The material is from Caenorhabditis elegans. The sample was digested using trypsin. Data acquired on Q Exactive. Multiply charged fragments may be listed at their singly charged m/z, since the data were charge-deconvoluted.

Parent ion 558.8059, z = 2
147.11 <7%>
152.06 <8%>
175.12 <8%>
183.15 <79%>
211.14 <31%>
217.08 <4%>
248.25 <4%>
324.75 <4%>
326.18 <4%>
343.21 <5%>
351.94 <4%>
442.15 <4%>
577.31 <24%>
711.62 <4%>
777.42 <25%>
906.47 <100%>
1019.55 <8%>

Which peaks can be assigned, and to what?
y1 175.12
y3 343.21
y5 577.31
y7 777.42
y8 906.47
y9 1019.55
b2 211.14
y3-NH3 326.18
a2 183.15
int. ES 217.08

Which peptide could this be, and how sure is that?
PIESISFPAR, 99%